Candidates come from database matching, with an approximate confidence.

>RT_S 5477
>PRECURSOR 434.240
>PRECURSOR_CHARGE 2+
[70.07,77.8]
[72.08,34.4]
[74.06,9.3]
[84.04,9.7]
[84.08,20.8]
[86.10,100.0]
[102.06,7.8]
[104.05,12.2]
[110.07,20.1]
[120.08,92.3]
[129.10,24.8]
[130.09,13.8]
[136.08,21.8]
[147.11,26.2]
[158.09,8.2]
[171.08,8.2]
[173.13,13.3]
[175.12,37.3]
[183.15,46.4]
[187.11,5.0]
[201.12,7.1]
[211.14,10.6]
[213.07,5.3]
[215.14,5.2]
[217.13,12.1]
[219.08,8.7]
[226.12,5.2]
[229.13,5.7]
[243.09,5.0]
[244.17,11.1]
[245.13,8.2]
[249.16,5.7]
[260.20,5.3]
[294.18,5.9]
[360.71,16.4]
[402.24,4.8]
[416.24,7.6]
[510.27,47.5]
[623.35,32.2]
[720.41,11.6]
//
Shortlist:
1. FPITSFR: possible, 45%
2. FPLTSFR: possible, 45%
The I/L forms fit the peaks equally well.
Fragment annotation for the first candidate:
70.07 → immonium P
74.06 → immonium T
86.10 → immonium L/I
120.08 → immonium F
158.09 → y1-NH3
175.12 → y1
183.15 → PI-CO internal
211.14 → PI internal
215.14 → IT internal
217.13 → a2
245.13 → b2
360.71 → y6(2+)
510.27 → y4
623.35 → y5
720.41 → y6

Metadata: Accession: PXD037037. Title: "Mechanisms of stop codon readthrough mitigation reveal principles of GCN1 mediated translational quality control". Organisms in this study: Caenorhabditis elegans and Homo sapiens. Enzymatic digestion was performed using trypsin. Instrument: Q Exactive HF, HCD.